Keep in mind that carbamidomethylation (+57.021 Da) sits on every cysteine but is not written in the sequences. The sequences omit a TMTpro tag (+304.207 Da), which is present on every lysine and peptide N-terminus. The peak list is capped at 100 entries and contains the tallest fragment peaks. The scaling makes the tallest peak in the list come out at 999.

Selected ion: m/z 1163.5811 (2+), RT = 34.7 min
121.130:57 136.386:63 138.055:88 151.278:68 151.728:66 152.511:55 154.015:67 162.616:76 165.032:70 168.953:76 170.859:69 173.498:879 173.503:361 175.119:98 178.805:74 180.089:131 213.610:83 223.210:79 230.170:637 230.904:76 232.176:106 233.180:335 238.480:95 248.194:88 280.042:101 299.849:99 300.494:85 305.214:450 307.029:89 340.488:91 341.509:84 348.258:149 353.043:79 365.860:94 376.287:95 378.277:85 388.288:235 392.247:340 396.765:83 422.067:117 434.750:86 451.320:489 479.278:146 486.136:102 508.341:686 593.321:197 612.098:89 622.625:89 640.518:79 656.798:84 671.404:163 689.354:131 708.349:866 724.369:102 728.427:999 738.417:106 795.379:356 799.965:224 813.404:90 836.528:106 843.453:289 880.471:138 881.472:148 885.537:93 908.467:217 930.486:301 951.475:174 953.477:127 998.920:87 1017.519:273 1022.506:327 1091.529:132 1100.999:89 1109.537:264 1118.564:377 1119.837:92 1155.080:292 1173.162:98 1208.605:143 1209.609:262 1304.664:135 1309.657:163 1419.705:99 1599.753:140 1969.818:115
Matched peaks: 305.214 [cleaved tag], 392.247 [b1], 451.320 [y1], 479.278 [b2], 508.341 [y2], 593.321 [b3], 671.404 [y3], 708.349 [b4], 728.427 [y4], 795.379 [b5], 843.453 [y5], 880.471 [a6], 881.472 [a6 13C], 908.467 [b6], 930.486 [y6], 1017.519 [y7], 1022.506 [b7], 1091.529 [b8-H2O], 1109.537 [b8], 1118.564 [y8], 1155.080 [precursor-NH3++], 1208.605 [b9], 1304.664 [y10], 1309.657 [b10]
Proposed sequence: SSNDSLNSVTSSDGYGK
Posterior probability: 0.99
Modified residues: only the fixed ones
Theoretical neutral mass: 2325.1581 Da
Share of listed intensity explained: 50%
Bonds covered: 16 of 16
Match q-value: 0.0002
Protein's organism: Rattus norvegicus

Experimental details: This sample is of Rattus norvegicus origin. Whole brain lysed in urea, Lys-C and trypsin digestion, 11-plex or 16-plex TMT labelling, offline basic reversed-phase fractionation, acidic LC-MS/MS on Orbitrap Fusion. Sample conditions: material: whole brain. Proteins were subjected to digestion with trypsin. Instrument: Orbitrap Fusion (fragmentation by HCD).